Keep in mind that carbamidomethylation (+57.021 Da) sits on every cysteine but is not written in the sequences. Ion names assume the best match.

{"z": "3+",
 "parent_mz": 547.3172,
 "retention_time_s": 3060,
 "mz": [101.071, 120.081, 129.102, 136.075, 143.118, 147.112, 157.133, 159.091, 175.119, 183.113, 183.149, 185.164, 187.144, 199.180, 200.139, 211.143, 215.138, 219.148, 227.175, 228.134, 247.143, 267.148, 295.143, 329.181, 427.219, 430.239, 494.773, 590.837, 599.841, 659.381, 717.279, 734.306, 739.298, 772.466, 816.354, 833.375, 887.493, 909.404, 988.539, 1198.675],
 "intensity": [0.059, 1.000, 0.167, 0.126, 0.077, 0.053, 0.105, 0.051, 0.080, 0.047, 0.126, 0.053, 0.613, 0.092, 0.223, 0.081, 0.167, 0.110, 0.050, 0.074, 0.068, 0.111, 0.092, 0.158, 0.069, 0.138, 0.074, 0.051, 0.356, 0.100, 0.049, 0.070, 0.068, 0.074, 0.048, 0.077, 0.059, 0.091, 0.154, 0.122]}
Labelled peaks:
* 175.119 = y1
* 430.239 = y4
* 659.381 = y6
* 772.466 = y7
* 887.493 = y8
* 988.539 = y9
* 494.773 = y9^2
* 1198.675 = y11
* 599.841 = y11^2
* 215.138 = b2
* 329.181 = b3
* 590.837 = y11-18^2
* 187.144 = a2
* 427.219 = int. PLTD
Hits:
#1 TINIPLTDITKPGTR | 99%
PTMs: none
Monoisotopic mass: 1638.9305 Da
Matched intensity: 41%
Bond coverage: 9 of 14
Source protein: DnaJ homolog subfamily B member 1-like (LOC116302461, A0A6P8ILD3)
Protein positions: 296-310
Stretches of unproven order: T1-I2, P5-L6, T10-K11, P12-T14

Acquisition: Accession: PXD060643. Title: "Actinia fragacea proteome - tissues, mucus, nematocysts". Sampled organism(s): Actinia fragacea. Recorded for this sample: material: nematocysts; extract: SDT buffer protein extract, trypsin digest. Digested with trypsin. MS used: Q Exactive HF.